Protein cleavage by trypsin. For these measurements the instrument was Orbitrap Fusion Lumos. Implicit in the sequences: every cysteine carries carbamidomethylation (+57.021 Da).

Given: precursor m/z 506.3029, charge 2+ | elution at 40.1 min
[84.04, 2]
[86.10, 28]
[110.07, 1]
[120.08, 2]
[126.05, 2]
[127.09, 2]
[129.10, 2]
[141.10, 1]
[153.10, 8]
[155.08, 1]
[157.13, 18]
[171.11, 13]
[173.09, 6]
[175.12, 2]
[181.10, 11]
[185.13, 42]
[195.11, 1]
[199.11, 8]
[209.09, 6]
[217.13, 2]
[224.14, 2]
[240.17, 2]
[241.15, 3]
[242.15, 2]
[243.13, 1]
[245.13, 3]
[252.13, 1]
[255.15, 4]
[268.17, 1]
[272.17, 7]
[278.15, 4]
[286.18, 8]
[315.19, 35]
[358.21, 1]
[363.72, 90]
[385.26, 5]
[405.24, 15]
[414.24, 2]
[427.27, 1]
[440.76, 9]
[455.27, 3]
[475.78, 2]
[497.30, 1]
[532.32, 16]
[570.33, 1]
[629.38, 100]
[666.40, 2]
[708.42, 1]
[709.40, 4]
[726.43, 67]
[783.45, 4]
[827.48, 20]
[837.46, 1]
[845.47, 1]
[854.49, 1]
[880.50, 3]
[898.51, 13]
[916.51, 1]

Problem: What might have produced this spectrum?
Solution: IATPPFLPR
ID confidence: 99%
Could also be: nothing close

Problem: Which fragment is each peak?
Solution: 629.38 y5; 363.72 y6²⁺; 726.43 y6; 185.13 b2; 315.19 y5²⁺; 86.10 immonium L/I; 827.48 y7; 157.13 a2; 532.32 y4; 405.24 y7-H2O²⁺; 171.11 TP-CO internal; 898.51 y8; 181.10 TP-H2O internal; 440.76 y8-H2O²⁺; 199.11 TP internal; 286.18 b3; 272.17 y2; 173.09 AT internal; 385.26 y3; 255.15 y2-NH3; 709.40 y6-NH3; 455.27 PPFL internal; 245.13 PF internal; 880.50 y8-H2O; 414.24 y7²⁺; 175.12 y1; 217.13 PF-CO internal; 120.08 immonium F; 268.17 b3-H2O; 155.08 AT-H2O internal; 497.30 p-H2O²⁺; 358.21 PFL internal; 195.11 PP internal